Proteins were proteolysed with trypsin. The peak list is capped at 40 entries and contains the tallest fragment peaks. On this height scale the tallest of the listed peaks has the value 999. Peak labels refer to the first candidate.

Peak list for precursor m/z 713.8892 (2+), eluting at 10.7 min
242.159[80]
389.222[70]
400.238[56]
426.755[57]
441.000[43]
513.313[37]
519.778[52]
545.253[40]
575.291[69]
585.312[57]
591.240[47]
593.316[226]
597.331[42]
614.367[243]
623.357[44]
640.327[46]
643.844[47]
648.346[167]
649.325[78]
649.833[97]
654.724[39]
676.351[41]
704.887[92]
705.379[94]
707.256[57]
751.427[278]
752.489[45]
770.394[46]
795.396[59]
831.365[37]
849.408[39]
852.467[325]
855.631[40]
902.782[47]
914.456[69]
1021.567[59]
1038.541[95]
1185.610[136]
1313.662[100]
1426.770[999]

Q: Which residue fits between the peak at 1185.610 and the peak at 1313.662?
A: Spacing 128.052 -> glutamine (Q), residue mass 128.059.

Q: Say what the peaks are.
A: y3 +PQR 400.238; y4 +L 513.313; y5 +T 614.367; y6 +H 751.427; y7 +T 852.467; y8 +W 1038.541; y8 2+ 519.778; y9 +F 1185.610; y9 2+ 593.316; y10 +Q 1313.662; b3 +LQF 389.222; b4 +W 575.291; b5 +T 676.351; b7 +HT 914.456; y5-NH3 597.331; y10-H2O 2+ 648.346; b6-H2O 795.396; prec-H2O 2+ 704.887; prec-NH3 2+ 705.379; prec 1426.770

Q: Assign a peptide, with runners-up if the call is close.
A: LQFWTHTLPQR - very strong

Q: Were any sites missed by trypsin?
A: Missed cleavages: none.

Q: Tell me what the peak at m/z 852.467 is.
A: The ion y7 gives the peak at m/z 852.467; it corresponds to the last 7 residues (THTLPQR), charge 1+.